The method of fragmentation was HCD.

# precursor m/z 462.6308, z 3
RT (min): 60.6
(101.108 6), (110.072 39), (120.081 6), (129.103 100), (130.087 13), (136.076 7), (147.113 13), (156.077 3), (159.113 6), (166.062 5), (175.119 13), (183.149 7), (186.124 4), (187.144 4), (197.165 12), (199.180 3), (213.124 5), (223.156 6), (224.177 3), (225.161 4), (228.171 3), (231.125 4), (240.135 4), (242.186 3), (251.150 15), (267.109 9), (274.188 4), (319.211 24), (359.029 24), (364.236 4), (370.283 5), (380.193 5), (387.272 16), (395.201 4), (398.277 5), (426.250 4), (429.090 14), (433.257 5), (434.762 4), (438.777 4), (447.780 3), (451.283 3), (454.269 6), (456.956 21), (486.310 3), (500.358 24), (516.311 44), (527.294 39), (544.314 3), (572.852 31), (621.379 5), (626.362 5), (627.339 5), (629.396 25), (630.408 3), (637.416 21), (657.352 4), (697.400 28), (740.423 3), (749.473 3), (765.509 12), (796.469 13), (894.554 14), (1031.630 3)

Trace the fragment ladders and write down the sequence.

In neutral form, the 3+ precursor at m/z 462.6308 has a mass of 1384.871 Da.

Series: y; read from: C-terminus; start: water plus a proton (19.018):
y1 175.119: +156.101 = R
y2 274.188: +99.069 = V
y3 387.272: +113.084 = L/I
y4 500.358: +113.086 = L/I
y5 637.416: +137.058 = H
y6 765.509: +128.093 = K
y7 894.554: +129.045 = E
Remaining mass between the last y ion and MH+: 491.32 = an unassigned stretch

b-ion series, N-terminus onward, starting at 1.007 (a proton):
b2 242.186: +241.179 = a gap, perhaps K + L/I
b? 621.379: +379.193 = an unassigned stretch
b? 749.473: +128.094 = K

Across the two ladders, b 242.186 to the complement of y 894.554: 250.15 = a gap, perhaps H + L/I

That gives {241.179}{250.15}EKHLLVR; these steps do not settle the rest. Mass does not tell L from I, so L stands for either.

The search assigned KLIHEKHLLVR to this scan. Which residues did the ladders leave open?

KL weighs 241.179, for the gap of 241.179.
IH weighs 250.143, for the gap of 250.15.
Peptide mass: 1384.867 Da (calculated).

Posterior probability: 0.99
Interpreted peaks:
* 101.108 = a1
* 110.072 = Imm-H
* 175.119 = y1
* 223.156 = IH-CO internal
* 224.177 = b2-H2O
* 225.161 = b2-NH3
* 242.186 = b2
* 251.150 = IH internal
* 267.109 = HE internal
* 274.188 = y2
* 319.211 = y5^2
* 364.236 = LIH internal
* 380.193 = IHE internal
* 387.272 = y3
* 434.762 = b7-H2O^2
* 438.777 = y7-H2O^2
* 447.780 = y7^2
* 456.956 = p-NH3^3
* 500.358 = y4
* 516.311 = y8^2
* 572.852 = y9^2
* 621.379 = b5
* 629.396 = y10^2
* 637.416 = y5
* 749.473 = b6
* 765.509 = y6
* 894.554 = y7